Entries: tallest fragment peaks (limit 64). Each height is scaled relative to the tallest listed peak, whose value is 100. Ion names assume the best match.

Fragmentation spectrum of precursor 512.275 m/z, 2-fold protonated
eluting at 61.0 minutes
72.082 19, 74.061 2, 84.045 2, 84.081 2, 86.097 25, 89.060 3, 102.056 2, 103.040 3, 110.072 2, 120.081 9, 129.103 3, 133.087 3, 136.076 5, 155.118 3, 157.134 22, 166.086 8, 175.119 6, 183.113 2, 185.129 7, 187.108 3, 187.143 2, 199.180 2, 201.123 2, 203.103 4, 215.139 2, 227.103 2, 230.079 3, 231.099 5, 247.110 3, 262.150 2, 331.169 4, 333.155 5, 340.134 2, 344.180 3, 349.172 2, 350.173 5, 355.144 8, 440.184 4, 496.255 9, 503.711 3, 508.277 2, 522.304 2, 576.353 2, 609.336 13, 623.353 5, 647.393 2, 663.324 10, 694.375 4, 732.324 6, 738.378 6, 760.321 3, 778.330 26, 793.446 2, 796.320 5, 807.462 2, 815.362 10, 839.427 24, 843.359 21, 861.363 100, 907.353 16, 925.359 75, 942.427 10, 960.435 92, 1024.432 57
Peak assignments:
ion	m/z
imm(T)	74.06
imm(E-H2O)	84.05
imm(L/I)	86.10
imm(E)	102.06
imm(F)	120.08
a2	157.13
y1	175.12
b2	185.13
y2	262.15
y4	496.26
y5	609.34
y6	738.38
y7	839.43
Peptide: AITELSFSR
Confidence: 0.90
Could also be: none
PTMs: none
Calculated mass: 1022.5397 Da
Share of listed intensity explained: 19%
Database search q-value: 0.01
Organism: Homo sapiens
Neutral mass: 1022.535 Da
Stretches of unproven order: A1-I2, S6-F7

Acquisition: Source species: Homo sapiens. Experimental condition: extract: MHC class I immunoprecipitated peptides. No protease step here; the peptides were measured undigested. The measurements were made on orbitrap.